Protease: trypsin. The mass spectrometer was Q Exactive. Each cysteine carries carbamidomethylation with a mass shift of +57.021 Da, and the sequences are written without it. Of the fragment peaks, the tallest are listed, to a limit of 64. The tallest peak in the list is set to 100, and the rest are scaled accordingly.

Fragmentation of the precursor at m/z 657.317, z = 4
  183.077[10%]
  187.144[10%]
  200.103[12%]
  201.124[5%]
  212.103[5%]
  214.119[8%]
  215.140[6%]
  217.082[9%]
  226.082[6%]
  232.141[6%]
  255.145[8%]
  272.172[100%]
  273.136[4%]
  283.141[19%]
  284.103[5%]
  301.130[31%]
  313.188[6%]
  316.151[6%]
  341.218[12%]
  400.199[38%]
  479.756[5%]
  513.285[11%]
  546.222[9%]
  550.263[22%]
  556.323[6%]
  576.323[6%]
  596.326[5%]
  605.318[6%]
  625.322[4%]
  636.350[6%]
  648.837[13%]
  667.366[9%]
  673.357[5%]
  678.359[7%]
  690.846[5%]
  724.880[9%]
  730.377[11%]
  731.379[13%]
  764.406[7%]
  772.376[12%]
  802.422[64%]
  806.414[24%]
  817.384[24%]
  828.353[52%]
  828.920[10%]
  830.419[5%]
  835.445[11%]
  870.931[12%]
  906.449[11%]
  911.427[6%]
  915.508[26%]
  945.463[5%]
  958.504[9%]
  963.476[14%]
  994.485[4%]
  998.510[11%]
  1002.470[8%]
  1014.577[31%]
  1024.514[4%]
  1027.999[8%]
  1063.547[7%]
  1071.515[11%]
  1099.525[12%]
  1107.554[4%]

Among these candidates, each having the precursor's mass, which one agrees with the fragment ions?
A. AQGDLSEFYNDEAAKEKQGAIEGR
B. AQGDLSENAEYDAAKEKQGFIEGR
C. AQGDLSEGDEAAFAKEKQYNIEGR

B fits best. Matched b and y ions: 6 for A, 13 for B and 5 for C.

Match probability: 0.99
Fragment assignments: y7 = 806.41, y17²⁺ = 963.48, y15²⁺ = 870.93, b2 = 200.10, y16²⁺ = 906.45, y19²⁺ = 1071.52, b2-NH3 = 183.08, y12²⁺ = 667.37, y13²⁺ = 724.88, y18²⁺ = 1028.00, y9 = 1063.55, y6 = 678.36, y2 = 232.14, y10²⁺ = 596.33